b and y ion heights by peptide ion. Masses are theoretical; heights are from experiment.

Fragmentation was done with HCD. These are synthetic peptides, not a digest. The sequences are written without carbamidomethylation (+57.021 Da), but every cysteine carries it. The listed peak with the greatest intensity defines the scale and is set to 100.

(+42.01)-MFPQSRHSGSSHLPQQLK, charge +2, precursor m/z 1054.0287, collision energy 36
<pre>
147.113[6] <y1+>
260.197[4] <y2+>
321.127[4] <b2+>
388.255[16] <y3+>
516.314[5] <y4+>
613.367[100] <y5+>
691.307[23] <b12++>
726.451[8] <y6+>
747.849[14] <b13++>
789.371[9] <b6+>
860.405[6] <b15++>
924.434[3] <b16++>
1013.462[5] <b8+>
1157.516[5] <b10+>
1244.548[6] <b11+>
1381.607[23] <b12+>
1494.691[16] <b13+>
</pre>

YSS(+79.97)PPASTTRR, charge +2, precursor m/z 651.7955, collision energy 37
<pre>
175.119[18] <y1+>
251.103[1] <b2+>
394.722[20] <y7++>
443.249[100] <y8++>
533.315[1] <y4+>
620.347[5] <y5+>
691.385[6] <y6+>
788.437[14] <y7+>
885.490[7] <y8+>
</pre>

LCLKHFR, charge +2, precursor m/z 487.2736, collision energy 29
<pre>
175.119[31] <y1+>
274.122[58] <b2+>
294.174[8] <y4++>
322.187[20] <y2+>
350.716[13] <y5++>
387.206[6] <b3+>
430.732[100] <y6++>
459.246[59] <y3+>
587.341[57] <y4+>
700.425[95] <y5+>
799.428[4] <b6+>
860.456[25] <y6+>
</pre>

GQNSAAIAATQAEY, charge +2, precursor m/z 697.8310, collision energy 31
<pre>
186.087[100] <b2+>
300.130[43] <b3+>
382.161[14] <y3+>
387.162[33] <b4+>
458.199[73] <b5+>
529.237[25] <b6+>
642.321[45] <b7+>
682.304[53] <y6+>
713.358[63] <b8+>
937.463[12] <y9+>
1013.501[28] <b11+>
</pre>

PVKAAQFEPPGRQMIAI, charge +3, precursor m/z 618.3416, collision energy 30
<pre>
132.102[32] <y1+>
197.128[11] <b2+>
203.139[37] <y2+>
298.182[3] <b6++>
325.223[10] <b3+>
366.215[2] <y6++>
371.716[8] <b7++>
436.237[27] <b8++>
443.252[9] <y8++>
467.298[6] <b5+>
484.764[8] <b9++>
491.779[100] <y9++>
595.356[13] <b6+>
639.851[2] <b12++>
703.881[9] <b13++>
742.425[10] <b7+>
769.401[34] <b14++>
788.445[5] <y7+>
825.943[25] <b15++>
828.948[3] <y15++>
861.461[21] <b16++>
871.467[30] <b8+>
878.482[2] <y16++>
885.497[38] <y8+>
982.550[65] <y9+>
1111.593[2] <y10+>
1258.661[1] <y11+>
</pre>